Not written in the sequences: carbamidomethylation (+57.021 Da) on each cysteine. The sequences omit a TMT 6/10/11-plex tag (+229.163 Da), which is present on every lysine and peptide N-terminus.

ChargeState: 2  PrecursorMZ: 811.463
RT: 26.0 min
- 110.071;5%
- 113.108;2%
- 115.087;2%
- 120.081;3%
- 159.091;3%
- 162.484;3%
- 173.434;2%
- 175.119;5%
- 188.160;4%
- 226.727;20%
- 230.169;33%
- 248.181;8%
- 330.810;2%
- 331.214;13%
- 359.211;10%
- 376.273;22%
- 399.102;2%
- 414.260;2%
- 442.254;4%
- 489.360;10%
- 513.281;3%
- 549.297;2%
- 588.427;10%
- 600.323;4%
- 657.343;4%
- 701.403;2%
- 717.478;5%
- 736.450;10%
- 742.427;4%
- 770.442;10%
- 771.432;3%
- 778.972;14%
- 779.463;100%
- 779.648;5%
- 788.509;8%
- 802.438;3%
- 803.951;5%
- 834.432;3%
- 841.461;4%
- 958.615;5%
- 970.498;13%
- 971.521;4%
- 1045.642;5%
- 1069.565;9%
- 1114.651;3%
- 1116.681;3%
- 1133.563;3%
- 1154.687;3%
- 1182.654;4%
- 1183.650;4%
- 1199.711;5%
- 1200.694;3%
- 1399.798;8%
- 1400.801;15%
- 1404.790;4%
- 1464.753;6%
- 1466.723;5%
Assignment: EM[+15.9949]ASGLAEVIK, confident
Chemical formula: C65[13C]8H126N14[15N]2O22S | Observed mass: 1620.911 Da | Order not fixed by the main ion series: G5-L6
What each peak is:
779.46: p-CH4SO++
230.17: intact tag
376.27: y1
970.50: b8-CH4SO
331.21: a1
359.21: b1
489.36: y2
588.43: y3
1069.57: b9-CH4SO
788.51: y5
1045.64: y8
717.48: y4
958.62: y7
1199.71: y10-CH4SO
442.25: b2-CH4SO
1183.65: b10-CH4SO isotope
1182.65: b10-CH4SO
657.34: b5-CH4SO
600.32: b4-CH4SO
841.46: b7-CH4SO
1133.56: b9
1116.68: y9
834.43: b6
513.28: b3-CH4SO
549.30: a3

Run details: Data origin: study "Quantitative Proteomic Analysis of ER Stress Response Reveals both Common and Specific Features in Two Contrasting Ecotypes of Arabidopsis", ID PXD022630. The sample under study is from Arabidopsis thaliana. Sample details: material: whole seedlings. The protease used was trypsin. Instrument and fragmentation method: Q Exactive, HCD.